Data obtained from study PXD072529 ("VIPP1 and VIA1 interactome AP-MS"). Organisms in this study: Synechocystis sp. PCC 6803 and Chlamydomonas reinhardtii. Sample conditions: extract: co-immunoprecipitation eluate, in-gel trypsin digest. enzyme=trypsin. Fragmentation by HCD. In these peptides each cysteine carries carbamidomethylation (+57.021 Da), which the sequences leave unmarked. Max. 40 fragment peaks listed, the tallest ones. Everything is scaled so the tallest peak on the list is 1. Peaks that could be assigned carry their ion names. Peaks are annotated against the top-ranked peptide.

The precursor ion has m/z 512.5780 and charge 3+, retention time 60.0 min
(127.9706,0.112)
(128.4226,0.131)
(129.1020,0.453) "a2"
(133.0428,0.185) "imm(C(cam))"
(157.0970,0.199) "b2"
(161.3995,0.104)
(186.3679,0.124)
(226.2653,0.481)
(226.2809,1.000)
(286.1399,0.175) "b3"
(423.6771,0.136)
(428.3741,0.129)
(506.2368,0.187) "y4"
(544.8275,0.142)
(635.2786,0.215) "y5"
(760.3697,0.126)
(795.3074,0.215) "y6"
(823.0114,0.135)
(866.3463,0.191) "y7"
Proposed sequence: GVEVLTAACEACQK (0.90)
Chemical formula: C62H106N18O23S2 | Theoretical neutral mass: 1534.7120 Da | Precursor mass error: +0.1 ppm | Matched intensity: 41% | Source protein: S1 motif domain-containing protein (CHLRE_12g490000v5, A0A2K3D261) | Location: 252-265 | Species: Chlamydomonas reinhardtii | Precursor neutral mass: 1534.712 Da | Stretches of unproven order: G1-V2, V4-A7, A11-K14